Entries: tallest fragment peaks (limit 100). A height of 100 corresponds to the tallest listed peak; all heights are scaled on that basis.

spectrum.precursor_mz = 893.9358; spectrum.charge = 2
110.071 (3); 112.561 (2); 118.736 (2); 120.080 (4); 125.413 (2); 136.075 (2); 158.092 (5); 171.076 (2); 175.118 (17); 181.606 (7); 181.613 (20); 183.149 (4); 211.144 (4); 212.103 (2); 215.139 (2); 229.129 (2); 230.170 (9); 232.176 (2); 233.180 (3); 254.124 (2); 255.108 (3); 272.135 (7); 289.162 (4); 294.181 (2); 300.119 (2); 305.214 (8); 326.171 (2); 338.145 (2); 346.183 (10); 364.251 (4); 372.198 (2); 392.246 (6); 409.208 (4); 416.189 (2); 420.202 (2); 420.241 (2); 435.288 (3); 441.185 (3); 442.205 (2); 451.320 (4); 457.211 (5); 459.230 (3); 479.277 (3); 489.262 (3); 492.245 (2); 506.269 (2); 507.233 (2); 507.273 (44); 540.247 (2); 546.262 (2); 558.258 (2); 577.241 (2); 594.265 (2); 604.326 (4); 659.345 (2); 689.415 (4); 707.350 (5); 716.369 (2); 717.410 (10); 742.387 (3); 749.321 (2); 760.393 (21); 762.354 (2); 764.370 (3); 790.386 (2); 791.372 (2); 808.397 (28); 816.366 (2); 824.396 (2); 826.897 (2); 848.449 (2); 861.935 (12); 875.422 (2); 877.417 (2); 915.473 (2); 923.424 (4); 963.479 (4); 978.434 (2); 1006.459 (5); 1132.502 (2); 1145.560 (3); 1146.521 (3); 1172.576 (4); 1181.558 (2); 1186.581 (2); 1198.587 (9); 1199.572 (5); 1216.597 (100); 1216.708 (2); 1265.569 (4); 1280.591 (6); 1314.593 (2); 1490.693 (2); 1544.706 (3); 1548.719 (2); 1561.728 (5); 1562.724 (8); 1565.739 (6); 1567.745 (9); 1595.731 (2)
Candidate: [+304.2071]-SDPLM[+15.9949]DTLSSMNR, 0.99
Chemical formula: C66[13C]7H124N18[15N]2O27S2; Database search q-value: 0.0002; From protein: Putative E3 ubiquitin-protein ligase UBR7 (UBR7, Q8N806); Neutral mass: 1785.857 Da; Order taken from the database: none
Peak identities: y1-NH3 = 158.092, y1 = 175.118, y2-NH3 = 272.135, y2 = 289.162, whole tag = 305.214, int DPL = 326.171, a1 = 364.251, b1 = 392.246, y3 = 420.202, a2 = 479.277, b2-H2O = 489.262, y4 = 507.233, b2 = 507.273, y5-NH3 = 577.241, y5 = 594.265, b3 = 604.326, a4 = 689.415, y6 = 707.350, b4 = 717.410, y7-H2O = 790.386, y7-NH3 = 791.372, y7 = 808.397, prec-CH4SO²⁺ = 861.935, b6-CH4SO = 915.473, y8 = 923.424, y9-CH4SO = 1006.459, y11-CH4SO = 1216.597, y11 = 1280.591, b12-NH3 = 1595.731

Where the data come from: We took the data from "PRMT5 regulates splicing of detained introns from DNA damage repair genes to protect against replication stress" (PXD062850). The sample was sourced from Homo sapiens. Recorded for this sample: material: Merkel cell carcinoma cells. Proteins were subjected to digestion with trypsin. Acquired on Orbitrap Eclipse with HCD.